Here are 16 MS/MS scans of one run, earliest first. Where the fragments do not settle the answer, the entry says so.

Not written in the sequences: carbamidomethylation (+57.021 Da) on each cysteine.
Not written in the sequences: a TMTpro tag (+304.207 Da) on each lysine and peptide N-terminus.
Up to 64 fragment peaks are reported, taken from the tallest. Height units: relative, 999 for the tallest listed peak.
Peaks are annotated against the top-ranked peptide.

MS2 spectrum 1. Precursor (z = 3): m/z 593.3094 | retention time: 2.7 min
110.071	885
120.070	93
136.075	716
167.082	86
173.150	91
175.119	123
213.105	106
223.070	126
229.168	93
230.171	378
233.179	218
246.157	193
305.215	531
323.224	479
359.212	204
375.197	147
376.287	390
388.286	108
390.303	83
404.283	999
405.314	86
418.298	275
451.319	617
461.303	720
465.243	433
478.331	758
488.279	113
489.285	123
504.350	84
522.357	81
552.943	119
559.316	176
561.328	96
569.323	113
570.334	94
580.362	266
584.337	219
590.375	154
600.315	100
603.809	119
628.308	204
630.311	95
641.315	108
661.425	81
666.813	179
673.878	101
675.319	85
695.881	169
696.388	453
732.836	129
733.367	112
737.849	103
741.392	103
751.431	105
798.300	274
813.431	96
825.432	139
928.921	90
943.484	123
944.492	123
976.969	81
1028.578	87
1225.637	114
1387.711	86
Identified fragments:
ion	m/z
y1	175.119
y2	246.157
y3	375.197
y4	488.279
y5	559.316
b1	465.243
b2	628.308
b3	741.392
a2	600.315
immonium Y	136.075
cleaved tag	305.215
Assignment: CYLTM[+15.9949]TQALEAR selected as M+1
Confidence: medium, 70%

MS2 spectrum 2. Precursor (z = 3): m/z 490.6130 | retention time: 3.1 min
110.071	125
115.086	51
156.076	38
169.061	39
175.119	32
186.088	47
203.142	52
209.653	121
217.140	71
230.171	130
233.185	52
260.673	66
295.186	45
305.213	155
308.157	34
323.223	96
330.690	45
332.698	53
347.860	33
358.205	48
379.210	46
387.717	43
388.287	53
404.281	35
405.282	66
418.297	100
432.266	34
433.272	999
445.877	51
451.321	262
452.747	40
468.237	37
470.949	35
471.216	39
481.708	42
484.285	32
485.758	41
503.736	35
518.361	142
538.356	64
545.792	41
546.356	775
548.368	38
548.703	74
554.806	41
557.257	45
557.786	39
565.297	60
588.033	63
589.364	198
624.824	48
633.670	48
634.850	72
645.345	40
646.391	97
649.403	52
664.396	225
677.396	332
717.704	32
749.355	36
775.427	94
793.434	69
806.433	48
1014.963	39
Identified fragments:
ion	m/z
y1	451.321
y2	538.356
y4	664.396
y4 2+	332.698
y5	793.434
b1	433.272
b2	546.356
b3	677.396
b4	806.433
y2-H2O 2+	260.673
y3-H2O	589.364
y3-H2O 2+	295.186
y4-H2O	646.391
y5-H2O	775.427
a1	405.282
a2	518.361
a3	649.403
cleaved tag	305.213
Assignment: QLMEGS[-18.0106]SK
Confidence: medium, 75%
Also possible: QLMEGSS[-18.0106]K - very low, 10%

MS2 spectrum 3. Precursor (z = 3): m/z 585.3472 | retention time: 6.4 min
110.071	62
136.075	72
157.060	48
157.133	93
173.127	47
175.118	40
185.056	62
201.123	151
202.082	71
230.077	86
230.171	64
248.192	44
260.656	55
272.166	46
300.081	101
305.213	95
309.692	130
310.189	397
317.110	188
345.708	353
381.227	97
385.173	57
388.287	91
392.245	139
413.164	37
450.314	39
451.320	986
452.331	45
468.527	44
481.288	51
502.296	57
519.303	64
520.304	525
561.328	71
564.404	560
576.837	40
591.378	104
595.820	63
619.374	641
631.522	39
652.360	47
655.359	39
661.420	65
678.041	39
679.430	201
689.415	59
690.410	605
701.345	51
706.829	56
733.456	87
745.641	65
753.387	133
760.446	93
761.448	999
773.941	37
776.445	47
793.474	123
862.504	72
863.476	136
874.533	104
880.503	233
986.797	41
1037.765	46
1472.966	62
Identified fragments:
ion	m/z
y1	451.320
y2	564.404
y3	679.430
y4	793.474
y5	880.503
b1	392.245
b2	520.304
b3	619.374
b4	690.410
b5	761.448
b6	874.533
y3-H2O	661.420
y4-NH3	776.445
y5-NH3	863.476
b2-H2O	502.296
a3	591.378
a5	733.456
internal IS-CO	173.127
internal IS	201.123
internal SN	202.082
internal ND	230.077
internal SND	317.110
cleaved tag	305.213
Assignment: SQVAAISNDLK
Confidence: high, 99%

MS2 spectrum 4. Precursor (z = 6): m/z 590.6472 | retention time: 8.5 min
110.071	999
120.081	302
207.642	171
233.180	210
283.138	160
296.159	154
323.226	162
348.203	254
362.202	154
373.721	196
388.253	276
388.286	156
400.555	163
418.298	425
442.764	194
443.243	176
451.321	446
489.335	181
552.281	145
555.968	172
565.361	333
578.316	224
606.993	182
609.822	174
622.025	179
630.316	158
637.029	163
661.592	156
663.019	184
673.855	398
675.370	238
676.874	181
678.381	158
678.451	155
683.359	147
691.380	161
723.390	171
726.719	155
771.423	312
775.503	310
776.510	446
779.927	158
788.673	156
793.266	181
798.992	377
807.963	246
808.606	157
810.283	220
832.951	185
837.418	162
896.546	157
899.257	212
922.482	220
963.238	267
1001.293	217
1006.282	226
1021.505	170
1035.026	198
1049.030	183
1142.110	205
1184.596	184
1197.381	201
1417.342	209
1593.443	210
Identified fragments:
ion	m/z
y1	451.321
y2	565.361
y3	678.451
y4	775.503
y4 2+	388.253
y9 2+	676.874
y12 2+	832.951
y14 3+	606.993
b1	418.298
b2	489.335
b8 2+	609.822
b9 2+	673.855
b10 2+	723.390
b11 2+	779.927
b11-NH3 2+	771.423
internal PLH	348.203
immonium H	110.071
y4 iso1	776.510
Assignment: LAATEQYHQVLCPGPSQDDPLHPLNK selected as M+2
Confidence: high, 99%

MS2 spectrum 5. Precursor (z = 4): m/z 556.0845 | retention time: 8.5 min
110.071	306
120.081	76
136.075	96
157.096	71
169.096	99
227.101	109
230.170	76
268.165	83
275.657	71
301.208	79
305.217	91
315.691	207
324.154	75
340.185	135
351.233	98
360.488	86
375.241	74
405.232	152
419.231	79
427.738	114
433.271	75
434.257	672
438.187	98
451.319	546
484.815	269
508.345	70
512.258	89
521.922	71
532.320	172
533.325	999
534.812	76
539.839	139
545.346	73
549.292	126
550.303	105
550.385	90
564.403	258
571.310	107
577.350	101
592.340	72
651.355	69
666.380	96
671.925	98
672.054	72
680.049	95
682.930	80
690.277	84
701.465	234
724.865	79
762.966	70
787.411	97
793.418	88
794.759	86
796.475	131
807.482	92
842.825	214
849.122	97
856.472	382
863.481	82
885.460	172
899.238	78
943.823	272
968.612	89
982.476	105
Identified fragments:
ion	m/z
y1	451.319
y2	564.403
y3	701.465
y3 2+	351.233
y6	968.612
y6 2+	484.815
y8 2+	577.350
y12 2+	796.475
b1	434.257
b2	533.325
b5	856.472
internal VG	157.096
internal PA	169.096
internal PE	227.101
internal PAV	268.165
internal PPE	324.154
internal PEL	340.185
immonium H	110.071
cleaved tag	305.217
Assignment: EVPPELVGQPAVHLK
Confidence: high, 99%

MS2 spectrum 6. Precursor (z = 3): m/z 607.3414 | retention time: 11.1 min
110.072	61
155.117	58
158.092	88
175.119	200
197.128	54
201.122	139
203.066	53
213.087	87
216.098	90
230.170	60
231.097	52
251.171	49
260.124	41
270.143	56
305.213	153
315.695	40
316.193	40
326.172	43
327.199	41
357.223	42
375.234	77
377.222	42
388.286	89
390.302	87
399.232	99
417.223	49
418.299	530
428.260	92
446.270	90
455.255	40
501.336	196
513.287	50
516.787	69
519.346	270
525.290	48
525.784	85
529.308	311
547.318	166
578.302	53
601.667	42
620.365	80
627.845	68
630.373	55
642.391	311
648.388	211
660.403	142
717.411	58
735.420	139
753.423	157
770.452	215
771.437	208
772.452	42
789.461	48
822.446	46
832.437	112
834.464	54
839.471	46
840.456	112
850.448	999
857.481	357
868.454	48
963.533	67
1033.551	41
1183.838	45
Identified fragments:
ion	m/z
y1	175.119
y3	375.234
y4	446.270
y5	529.308
y6	642.391
y7	770.452
y8	857.481
b1	418.299
b2	519.346
b3	648.388
b4	735.420
b5	850.448
b6	963.533
y1-NH3	158.092
y3-H2O	357.223
y4-H2O	428.260
y7-NH3	753.423
y8-H2O	839.471
y8-NH3	840.456
y11-NH3 2+	578.302
b2-H2O	501.336
b3-H2O	630.373
b4-H2O	717.411
b5-H2O	832.437
a1	390.302
a5	822.446
p-NH3 3+	601.667
internal LT[-18.0106]	197.128
internal LS	201.122
internal SD	203.066
internal TE-H2O	213.087
internal SQ	216.098
internal TE	231.097
cleaved tag	305.213
Assignment: ITESDLSQLT[-18.0106]ASIR
Confidence: low, 60%
Also possible: ITESDLSQLTAS[-18.0106]IR - very low, 15%; ITESDLS[-18.0106]QLTASIR - very low, 10%

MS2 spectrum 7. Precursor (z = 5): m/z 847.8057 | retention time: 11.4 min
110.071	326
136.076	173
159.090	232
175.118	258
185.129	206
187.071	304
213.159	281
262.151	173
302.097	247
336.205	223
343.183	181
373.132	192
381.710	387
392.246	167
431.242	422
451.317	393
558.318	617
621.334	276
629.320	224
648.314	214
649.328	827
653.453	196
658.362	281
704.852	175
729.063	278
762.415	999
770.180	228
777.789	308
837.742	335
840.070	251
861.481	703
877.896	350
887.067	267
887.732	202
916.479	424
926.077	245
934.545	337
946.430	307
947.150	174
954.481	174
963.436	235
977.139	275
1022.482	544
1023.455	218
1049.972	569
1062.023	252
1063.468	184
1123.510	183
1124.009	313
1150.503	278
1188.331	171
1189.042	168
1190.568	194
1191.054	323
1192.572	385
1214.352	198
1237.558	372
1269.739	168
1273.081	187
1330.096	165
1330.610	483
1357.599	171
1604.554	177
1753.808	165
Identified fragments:
ion	m/z
y1	175.118
y2	262.151
y10	1150.503
y15	1753.808
y18 2+	1049.972
y19 2+	1123.510
y21 2+	1237.558
y22 2+	1273.081
y23 2+	1330.096
y23 3+	887.067
y28 3+	1063.468
b1	392.246
b3	649.328
b4	762.415
b5	861.481
a3	621.334
internal DAD	302.097
internal ADAD	373.132
immonium H	110.071
immonium Y	136.076
y19 2+ iso1	1124.009
Assignment: SPCIVLADADLDNAVEFAHHGVFYHQGQCCIAASR selected as M+2
Confidence: fairly high, 90%

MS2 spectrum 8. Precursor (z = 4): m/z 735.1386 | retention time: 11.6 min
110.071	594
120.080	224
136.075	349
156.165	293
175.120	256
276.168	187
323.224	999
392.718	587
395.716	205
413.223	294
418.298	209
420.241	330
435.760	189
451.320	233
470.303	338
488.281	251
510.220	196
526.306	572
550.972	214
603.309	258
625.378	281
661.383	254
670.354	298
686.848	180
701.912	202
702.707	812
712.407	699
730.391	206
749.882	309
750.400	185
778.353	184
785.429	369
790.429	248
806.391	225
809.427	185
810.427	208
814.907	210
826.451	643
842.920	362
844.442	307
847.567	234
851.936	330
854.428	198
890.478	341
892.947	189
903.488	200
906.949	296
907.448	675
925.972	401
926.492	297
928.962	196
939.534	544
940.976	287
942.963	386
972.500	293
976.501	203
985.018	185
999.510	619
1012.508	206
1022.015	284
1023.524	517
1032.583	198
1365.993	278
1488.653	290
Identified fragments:
ion	m/z
y1	175.120
y2	276.168
y3	413.223
y4	526.306
y5	625.378
y6	712.407
y7	826.451
y8	939.534
b1	420.241
b3	661.383
b4	790.429
b10 2+	749.882
b12 2+	842.920
b13 2+	906.949
y7-NH3	809.427
p-NH3 4+	730.391
immonium H	110.071
y7-NH3 iso1	810.427
b13 2+ iso1	907.448
Assignment: DLQELQVHCAEGQALLNSVLHTR selected as M+2
Confidence: medium, 70%
Also possible: DLQELQVHCAEGQ[+0.9840]ALLNSVLHTR selected as M+1 - very low, 25%

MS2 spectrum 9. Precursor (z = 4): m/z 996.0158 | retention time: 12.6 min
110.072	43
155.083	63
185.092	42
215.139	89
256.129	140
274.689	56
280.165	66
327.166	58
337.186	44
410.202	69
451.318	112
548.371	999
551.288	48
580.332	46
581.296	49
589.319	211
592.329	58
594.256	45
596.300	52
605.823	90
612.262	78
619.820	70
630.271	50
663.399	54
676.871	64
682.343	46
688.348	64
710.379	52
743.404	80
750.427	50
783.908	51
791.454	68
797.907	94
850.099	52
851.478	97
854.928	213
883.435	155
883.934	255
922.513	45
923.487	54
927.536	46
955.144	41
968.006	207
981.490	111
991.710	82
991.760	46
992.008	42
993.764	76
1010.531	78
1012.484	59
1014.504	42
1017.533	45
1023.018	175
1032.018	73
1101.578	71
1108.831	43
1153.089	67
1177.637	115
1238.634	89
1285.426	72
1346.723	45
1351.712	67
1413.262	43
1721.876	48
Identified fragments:
ion	m/z
y1	451.318
y2	548.371
y2 2+	274.689
y3	663.399
y4	750.427
y5	851.478
y6	922.513
y9	1177.637
y9 2+	589.319
b4	743.404
b7	1101.578
b8	1238.634
b8 2+	619.820
b9	1351.712
b12 2+	854.928
b13 2+	883.435
b15 2+	981.490
b16 2+	1032.018
b18 2+	1153.089
b16-H2O 2+	1023.018
internal GP	155.083
internal SP	185.092
internal TI	215.139
internal SPA	256.129
internal APGT	327.166
immonium H	110.072
b13 2+ iso1	883.934
Assignment: FGAYMQVHIQNDGPVTIELESPAPGTATSDPK selected as M+2
Confidence: high, 99%

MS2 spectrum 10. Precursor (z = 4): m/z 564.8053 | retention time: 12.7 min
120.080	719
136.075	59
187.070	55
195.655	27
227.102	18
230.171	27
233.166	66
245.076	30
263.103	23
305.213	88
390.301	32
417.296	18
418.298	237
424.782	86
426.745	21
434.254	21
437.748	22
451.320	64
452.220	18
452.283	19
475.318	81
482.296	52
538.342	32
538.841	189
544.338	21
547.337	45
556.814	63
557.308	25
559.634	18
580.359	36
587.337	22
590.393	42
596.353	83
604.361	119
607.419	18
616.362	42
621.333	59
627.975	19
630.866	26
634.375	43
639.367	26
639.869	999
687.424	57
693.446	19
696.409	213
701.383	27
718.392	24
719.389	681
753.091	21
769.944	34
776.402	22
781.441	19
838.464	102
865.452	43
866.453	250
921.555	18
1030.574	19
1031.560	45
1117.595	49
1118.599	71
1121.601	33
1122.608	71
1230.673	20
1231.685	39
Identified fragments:
ion	m/z
y1	451.320
y2	580.359
y8 2+	621.333
b1	434.254
b2	547.337
b3	634.375
b4	781.441
b3-H2O	616.362
immonium F	120.080
immonium Y	136.075
cleaved tag	305.213
Assignment: EISFAYEVLSNPEK + a sodium ion in place of a proton (+21.982 Da) (site open)
Confidence: low, 60%

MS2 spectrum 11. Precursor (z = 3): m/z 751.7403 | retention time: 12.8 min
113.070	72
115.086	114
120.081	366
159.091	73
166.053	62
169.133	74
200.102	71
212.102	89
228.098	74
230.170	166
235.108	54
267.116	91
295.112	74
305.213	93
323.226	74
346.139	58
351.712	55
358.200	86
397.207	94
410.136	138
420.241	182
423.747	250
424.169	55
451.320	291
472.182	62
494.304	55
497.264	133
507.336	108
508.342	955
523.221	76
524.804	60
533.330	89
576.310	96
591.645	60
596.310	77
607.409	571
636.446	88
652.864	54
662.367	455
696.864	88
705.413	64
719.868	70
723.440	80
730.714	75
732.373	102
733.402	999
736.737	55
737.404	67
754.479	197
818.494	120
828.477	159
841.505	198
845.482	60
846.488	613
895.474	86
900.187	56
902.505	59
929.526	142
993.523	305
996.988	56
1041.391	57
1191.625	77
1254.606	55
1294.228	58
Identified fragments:
ion	m/z
y1	451.320
y2	508.342
y3	607.409
y4	754.479
y5	841.505
b1	420.241
b2	533.330
b3	662.367
b4	733.402
b5	846.488
b6	993.523
b5-H2O	828.477
b6-CH4SO	929.526
b8-CH4SO	1191.625
a4	705.413
a5	818.494
internal SF	235.108
internal M[+15.9949]F-CO	267.116
internal M[+15.9949]F	295.112
internal M[+15.9949]FD	410.136
internal LM[+15.9949]FD	523.221
immonium F	120.081
cleaved tag	305.213
Assignment: DLEALM[+15.9949]FDRSFVGK selected as M+1
Confidence: fairly high, 90%

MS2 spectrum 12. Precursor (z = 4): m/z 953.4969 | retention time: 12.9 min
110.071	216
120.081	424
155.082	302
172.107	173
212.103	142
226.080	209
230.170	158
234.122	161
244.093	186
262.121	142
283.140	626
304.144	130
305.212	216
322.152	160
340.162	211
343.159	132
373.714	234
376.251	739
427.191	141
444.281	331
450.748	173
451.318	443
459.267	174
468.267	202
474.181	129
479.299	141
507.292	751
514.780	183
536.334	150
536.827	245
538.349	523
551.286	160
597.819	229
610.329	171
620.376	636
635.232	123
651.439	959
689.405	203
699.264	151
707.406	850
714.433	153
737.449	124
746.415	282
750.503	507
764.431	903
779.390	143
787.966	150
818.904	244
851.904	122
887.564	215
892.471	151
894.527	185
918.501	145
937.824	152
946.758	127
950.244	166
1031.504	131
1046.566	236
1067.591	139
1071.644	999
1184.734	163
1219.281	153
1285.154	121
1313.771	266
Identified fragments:
ion	m/z
y1	451.318
y2	538.349
y3	651.439
y4	750.503
y5	887.564
y5 2+	444.281
y7	1071.644
y7 2+	536.334
y8	1184.734
y9	1313.771
b1	376.251
b2	507.292
b3	620.376
b4	707.406
b5	764.431
b7	918.501
b8	1046.566
b4-H2O	689.405
b5-H2O	746.415
a2	479.299
internal GP	155.082
internal GPG	212.103
internal EN-H2O	226.080
internal EN	244.093
internal PGQ	283.140
internal PSH	322.152
internal GPGQ	340.162
internal NEV	343.159
internal ENET	474.181
immonium H	110.071
immonium F	120.081
cleaved tag	305.212
Assignment: AMLSGPGQFAENETNEVNFREIPSHVLSK selected as M+1
Confidence: low, 50%
Also possible: AMLSGPGQFAENETN[+0.9840]EVNFREIPSHVLSK - very low, 20%; AMLSGPGQFAEN[+0.9840]ETNEVNFREIPSHVLSK - very low, 15%; AMLSGPGQFAENETNEVN[+0.9840]FREIPSHVLSK - very low, 10%

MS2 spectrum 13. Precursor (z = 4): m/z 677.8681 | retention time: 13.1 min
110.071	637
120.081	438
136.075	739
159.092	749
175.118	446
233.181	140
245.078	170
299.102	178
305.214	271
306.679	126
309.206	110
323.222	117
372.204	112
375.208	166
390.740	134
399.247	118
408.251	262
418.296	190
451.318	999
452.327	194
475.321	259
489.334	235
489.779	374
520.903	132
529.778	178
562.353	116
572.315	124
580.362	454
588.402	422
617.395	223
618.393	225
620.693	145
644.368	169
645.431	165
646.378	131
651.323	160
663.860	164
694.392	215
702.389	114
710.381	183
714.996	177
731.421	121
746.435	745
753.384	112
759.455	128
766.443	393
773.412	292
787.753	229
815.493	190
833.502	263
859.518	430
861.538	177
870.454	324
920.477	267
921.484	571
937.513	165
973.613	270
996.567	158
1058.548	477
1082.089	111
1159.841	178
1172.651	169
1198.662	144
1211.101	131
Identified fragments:
ion	m/z
y1	451.318
y2	580.362
y3	766.443
b2	475.321
b3	588.402
b4	645.431
b6	833.502
b7	996.567
y2-H2O	562.353
y3-NH3 2+	375.208
b6-H2O	815.493
immonium Y	136.075
immonium W	159.092
cleaved tag	305.214
Assignment: AVIGSTYM[+15.9949]LTQDEVLWEK selected as M+1
Confidence: fairly high, 90%

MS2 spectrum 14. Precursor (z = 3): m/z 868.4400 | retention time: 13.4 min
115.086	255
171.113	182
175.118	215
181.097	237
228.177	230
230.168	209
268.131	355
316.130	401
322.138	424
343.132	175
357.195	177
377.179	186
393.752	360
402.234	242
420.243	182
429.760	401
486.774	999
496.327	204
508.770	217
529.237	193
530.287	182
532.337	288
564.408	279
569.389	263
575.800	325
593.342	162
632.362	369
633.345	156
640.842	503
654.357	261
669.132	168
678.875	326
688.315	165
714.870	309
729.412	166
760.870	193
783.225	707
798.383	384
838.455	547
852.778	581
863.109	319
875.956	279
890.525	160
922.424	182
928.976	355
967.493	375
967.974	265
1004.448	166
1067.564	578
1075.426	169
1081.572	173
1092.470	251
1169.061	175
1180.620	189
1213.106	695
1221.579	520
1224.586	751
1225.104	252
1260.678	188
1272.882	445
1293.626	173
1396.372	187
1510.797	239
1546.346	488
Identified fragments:
ion	m/z
y1	175.118
y9	1067.564
b6 2+	486.774
b7 2+	530.287
b13 2+	875.956
y11-NH3	1293.626
Assignment: LRPDAN[+0.9840]SAYQDTLEFLMASR
Confidence: very low, 25%

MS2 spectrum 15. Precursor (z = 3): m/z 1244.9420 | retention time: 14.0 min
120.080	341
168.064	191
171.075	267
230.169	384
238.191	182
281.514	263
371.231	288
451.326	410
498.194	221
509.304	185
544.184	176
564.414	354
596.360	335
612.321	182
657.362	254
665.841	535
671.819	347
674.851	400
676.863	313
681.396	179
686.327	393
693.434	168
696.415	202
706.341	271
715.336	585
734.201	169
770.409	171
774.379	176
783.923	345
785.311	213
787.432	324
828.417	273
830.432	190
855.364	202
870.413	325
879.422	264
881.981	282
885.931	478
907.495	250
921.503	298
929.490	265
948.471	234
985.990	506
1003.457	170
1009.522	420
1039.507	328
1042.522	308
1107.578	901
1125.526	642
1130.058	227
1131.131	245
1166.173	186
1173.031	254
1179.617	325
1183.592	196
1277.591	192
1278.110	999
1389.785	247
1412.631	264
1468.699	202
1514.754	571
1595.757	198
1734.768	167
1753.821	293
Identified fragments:
ion	m/z
y7	1107.578
y24 2+	1468.699
b3	681.396
b6	1039.507
b9 2+	671.819
b10 2+	715.336
b12 2+	828.417
b13 2+	885.931
b15 2+	985.990
b20 2+	1277.591
b10-NH3	1412.631
b13-NH3	1753.821
internal PDTDD	544.184
immonium F	120.080
Assignment: YRGDQDATMSILDISMM[+15.9949]TGFAPDTDDLK selected as M+1
Confidence: low, 50%
Also possible: YRGDQDATMSILDISM[+15.9949]MTGFAPDTDDLK selected as M+1 - low, 40%

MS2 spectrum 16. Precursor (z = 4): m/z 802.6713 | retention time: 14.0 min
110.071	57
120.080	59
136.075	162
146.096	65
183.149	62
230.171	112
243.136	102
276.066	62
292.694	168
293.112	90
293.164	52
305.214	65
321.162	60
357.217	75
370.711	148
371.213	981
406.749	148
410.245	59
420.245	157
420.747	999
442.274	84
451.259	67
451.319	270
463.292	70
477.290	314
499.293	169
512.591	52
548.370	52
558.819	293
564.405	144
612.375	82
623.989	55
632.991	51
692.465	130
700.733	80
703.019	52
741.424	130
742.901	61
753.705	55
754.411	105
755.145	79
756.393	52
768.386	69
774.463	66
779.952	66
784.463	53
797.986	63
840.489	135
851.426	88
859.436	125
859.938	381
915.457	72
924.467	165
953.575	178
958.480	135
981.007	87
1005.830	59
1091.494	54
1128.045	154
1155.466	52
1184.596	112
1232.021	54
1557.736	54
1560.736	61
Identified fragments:
ion	m/z
y1	451.319
y2	564.405
y3	692.465
y12 2+	924.467
y13 2+	981.007
y15 2+	1128.045
y16 2+	1184.596
b1	442.274
b2	499.293
b3	612.375
b4	741.424
b4 2+	371.213
b5	840.489
b5 2+	420.747
b6	953.575
b6 2+	477.290
b7 2+	558.819
b10 2+	756.393
y12-H2O 2+	915.457
internal EY	293.112
immonium H	110.071
immonium Y	136.075
cleaved tag	305.214
Assignment: HGLEVIYMIEPIDEYCVQQLK + a sodium ion in place of a proton (+21.982 Da) (site open)
Confidence: fairly high, 90%

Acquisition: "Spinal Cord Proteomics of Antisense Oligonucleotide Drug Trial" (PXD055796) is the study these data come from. The sample comes from Homo sapiens. The sample: run type: fraction series; material: spinal cord tissue; extract: high-pH reversed-phase peptide fraction; fraction: 87. Proteolysis was carried out with trypsin. Recorded with HCD fragmentation (instrument: Orbitrap Astral).